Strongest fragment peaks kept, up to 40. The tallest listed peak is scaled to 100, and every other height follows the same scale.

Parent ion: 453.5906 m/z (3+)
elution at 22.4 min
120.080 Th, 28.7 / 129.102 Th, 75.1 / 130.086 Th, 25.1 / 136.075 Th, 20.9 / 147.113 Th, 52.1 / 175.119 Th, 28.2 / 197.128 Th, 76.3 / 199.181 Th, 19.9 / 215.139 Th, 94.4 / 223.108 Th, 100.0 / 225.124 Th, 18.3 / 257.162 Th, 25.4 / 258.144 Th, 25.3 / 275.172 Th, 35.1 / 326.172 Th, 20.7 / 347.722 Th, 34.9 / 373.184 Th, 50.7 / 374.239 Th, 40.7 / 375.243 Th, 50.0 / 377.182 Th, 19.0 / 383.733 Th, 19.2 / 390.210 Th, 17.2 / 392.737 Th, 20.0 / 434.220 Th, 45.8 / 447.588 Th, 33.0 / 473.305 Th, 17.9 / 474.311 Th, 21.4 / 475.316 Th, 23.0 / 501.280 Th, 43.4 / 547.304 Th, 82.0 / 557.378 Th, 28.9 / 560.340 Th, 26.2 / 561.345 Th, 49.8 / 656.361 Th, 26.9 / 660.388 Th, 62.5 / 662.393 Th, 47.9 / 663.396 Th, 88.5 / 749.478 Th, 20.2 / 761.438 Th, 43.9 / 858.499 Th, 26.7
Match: RTDKPTLIC[+57.0215]VR
Conf.: firm, 99%
Not ruled out: nothing close
Mods: carbamidomethylation on C9
Formula: C57H103N19O17S
Share of listed intensity explained: 26%
Cleavages seen: 7 of 10
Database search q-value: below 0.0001
Protein match: Transketolase (TGME49_318310, S8F9G6)
Taxon: Toxoplasma gondii
Peak labels:
175.119: y1
257.162: y2-17
373.184: b3
434.220: y3
447.588: precursor-18^3
501.280: b4
547.304: y4
660.388: y5
761.438: y6

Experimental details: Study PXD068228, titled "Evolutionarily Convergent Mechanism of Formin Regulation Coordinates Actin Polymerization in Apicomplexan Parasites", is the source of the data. The sample analysed here came from Toxoplasma gondii ME49. Sample conditions: strain: ME49; extract: in-gel tryptic digest. Enzyme: trypsin. Data acquired on Orbitrap Eclipse.